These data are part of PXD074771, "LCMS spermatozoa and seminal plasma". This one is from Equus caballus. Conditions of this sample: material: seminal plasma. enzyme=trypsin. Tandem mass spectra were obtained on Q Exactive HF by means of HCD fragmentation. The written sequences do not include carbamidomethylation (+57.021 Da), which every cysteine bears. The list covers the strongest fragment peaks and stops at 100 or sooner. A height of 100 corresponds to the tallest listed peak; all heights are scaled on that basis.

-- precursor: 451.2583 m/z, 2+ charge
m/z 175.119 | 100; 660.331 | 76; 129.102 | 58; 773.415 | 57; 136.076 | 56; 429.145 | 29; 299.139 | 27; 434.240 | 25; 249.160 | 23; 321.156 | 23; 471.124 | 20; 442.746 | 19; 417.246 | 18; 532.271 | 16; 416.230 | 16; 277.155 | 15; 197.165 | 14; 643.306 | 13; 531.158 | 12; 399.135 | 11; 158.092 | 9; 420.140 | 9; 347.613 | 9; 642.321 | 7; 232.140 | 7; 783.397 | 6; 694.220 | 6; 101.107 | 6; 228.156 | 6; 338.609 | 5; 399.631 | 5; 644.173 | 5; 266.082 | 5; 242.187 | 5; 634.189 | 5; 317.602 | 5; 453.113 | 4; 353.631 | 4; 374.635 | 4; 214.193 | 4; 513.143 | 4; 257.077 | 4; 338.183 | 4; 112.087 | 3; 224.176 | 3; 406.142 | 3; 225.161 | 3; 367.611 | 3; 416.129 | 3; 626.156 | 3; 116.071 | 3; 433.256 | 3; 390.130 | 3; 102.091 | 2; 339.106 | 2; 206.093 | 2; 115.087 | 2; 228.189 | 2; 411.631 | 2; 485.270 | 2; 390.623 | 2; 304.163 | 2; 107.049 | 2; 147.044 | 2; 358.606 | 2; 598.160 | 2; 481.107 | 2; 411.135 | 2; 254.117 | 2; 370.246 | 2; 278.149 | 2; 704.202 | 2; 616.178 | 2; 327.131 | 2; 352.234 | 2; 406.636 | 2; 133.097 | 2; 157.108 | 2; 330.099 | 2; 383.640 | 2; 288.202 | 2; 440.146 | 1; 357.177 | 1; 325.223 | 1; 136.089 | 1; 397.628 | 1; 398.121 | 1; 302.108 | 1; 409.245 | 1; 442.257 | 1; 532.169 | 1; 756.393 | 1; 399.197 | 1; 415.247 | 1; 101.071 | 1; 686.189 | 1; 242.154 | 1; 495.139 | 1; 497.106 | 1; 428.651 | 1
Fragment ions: 175.12 y1+ +R, 304.16 y2+ +E, 417.25 y3+ +L, 532.27 y4+ +D, 660.33 y5+ +Q, 773.42 y6+ +I, 242.19 b2+ +KI, 370.25 b3+ +Q, 485.27 b4+ +D, 157.11 y1-H2O+, 158.09 y1-NH3+, 642.32 y5-H2O+, 643.31 y5-NH3+, 756.39 y6-NH3+, 224.18 b2-H2O+, 225.16 b2-NH3+, 352.23 b3-H2O+, 101.11 a1+, 214.19 a2+, 442.26 prec-H2O++, 442.75 prec-NH3++, 357.18 internal IQD, 101.07 Q immonium, 112.09 R-NH3 immonium
Interpretation: KIQDLER (almost certain, 99%)
Modified residues: none
Formula: C38H68N12O13
Precursor mass error: -0.9 ppm
Explained intensity: 41%
Backbone bonds with an ion: 6 of 6
Order not shown by the fragments: none